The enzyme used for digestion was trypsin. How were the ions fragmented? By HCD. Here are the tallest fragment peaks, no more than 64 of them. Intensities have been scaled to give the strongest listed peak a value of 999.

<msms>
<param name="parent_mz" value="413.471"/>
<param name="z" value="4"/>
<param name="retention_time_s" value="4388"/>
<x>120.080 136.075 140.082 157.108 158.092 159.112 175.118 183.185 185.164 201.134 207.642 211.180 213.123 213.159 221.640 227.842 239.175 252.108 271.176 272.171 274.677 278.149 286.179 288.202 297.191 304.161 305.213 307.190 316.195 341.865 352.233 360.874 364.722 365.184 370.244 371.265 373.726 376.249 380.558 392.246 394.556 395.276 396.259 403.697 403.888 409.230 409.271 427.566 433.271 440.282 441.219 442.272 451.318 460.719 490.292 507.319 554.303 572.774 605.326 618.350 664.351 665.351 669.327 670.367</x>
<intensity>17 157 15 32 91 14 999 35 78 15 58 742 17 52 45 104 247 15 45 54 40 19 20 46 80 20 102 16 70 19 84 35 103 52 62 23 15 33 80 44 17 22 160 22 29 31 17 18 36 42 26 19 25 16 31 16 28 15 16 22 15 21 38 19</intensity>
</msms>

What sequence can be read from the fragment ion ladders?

The precursor's neutral mass is 1649.855 Da, given m/z 413.471 and charge 4+.

y series, read from the C-terminus, starting from water plus a proton (19.018):
y1 175.118: +156.100 = R
y2 304.161: +129.043 = E
y3 441.219: +137.058 = H
y4 554.303: +113.084 = L/I
y5 669.327: +115.024 = D
From: last y ion; to: whole peptide (MH+); difference: 981.54 = a gap, not read here

b ions, from the N-terminus, starting at a proton (1.007):
b1 376.249: +375.242 = A with the terminal +304.21
b2 433.271: +57.022 = G
b3 490.292: +57.021 = G
b4 618.350: +128.058 = Q

Given the precursor mass, the b ion at 618.350 and the y ion at 669.327 break bonds that are 364.19 apart: a gap, not read here

So far the sequence reads (tmtpro)-AGGQ(364.19 Da)DLHER, with masses in place of the unread parts. Read L as L or I.

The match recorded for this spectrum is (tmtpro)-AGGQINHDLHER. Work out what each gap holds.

INH accounts for the 364.19 gap (calc. 364.186).
Total: 1649.856 Da calculated, 1649.855 Da from the precursor.

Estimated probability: 0.99
Annotation: 157.108 y1-H2O, 158.092 y1-NH3, 175.118 y1, 304.161 y2, 305.213 tag ion, 376.249 b1, 403.697 y6²⁺, 433.271 b2, 441.219 y3, 460.719 y7²⁺, 490.292 b3, 554.303 y4, 572.774 y9-NH3²⁺, 618.350 b4, 665.351 b10-H2O²⁺, 669.327 y5